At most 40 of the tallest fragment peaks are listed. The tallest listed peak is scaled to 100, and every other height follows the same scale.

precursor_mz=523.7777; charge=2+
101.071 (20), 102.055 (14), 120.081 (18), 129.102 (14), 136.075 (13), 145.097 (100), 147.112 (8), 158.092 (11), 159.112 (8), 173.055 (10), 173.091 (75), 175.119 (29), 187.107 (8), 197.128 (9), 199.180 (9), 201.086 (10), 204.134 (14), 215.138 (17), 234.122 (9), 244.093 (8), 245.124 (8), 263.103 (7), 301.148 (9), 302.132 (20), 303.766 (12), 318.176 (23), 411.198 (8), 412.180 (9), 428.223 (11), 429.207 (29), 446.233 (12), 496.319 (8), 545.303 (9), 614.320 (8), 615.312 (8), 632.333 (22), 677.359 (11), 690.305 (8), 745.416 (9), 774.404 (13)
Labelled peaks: 147.112 [y1 +K], 204.134 [y2 +G], 318.176 [y3 +N], 446.233 [y4 +Q], 545.303 [y5 +V], 632.333 [y6 +S], 745.416 [y7 +I], 173.091 [b2 +TA], 302.132 [b3 +E], 129.102 [y1-H2O], 187.107 [y2-NH3], 301.148 [y3-NH3], 428.223 [y4-H2O], 429.207 [y4-NH3], 614.320 [y6-H2O], 615.312 [y6-NH3], 145.097 [a2], 201.086 [internal AE], 101.071 [Q immonium], 102.055 [E immonium]
Peptide: TAEISVQNGK
Est. probability: 0.99
Modifications: none
Chemical formula: C43H75N13O17
Precursor mass error: +0.4 ppm
Intensity explained: 65%
Backbone bonds with an ion: 8 of 9
Order not fixed by the main ion series: T1-A2

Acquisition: Taxon: Drosophila melanogaster. Sample details: extract: affinity pull-down. Enzymatic digestion was performed using trypsin. Peptides were fragmented with HCD and the spectra were recorded on Q Exactive.